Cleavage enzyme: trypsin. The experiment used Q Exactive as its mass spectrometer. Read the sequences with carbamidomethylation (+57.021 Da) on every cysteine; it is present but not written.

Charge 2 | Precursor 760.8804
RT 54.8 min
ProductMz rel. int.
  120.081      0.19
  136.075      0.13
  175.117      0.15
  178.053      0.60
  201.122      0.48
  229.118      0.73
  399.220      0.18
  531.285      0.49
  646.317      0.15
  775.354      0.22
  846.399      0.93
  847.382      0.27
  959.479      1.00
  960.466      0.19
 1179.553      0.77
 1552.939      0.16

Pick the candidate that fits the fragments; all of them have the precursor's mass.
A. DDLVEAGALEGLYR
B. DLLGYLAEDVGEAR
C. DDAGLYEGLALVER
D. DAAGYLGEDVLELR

B, i.e. DLLGYLAEDVGEAR. A count of matched b and y ions gives 1 for A, 9 for B, 1 for C and 1 for D.

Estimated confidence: 99%
Peak annotations: 175.117 -> y1 | 531.285 -> y5 | 646.317 -> y6 | 775.354 -> y7 | 846.399 -> y8 | 959.479 -> y9 | 1179.553 -> y11 | 229.118 -> b2 | 399.220 -> b4 | 201.122 -> a2 | 136.075 -> imm(Y)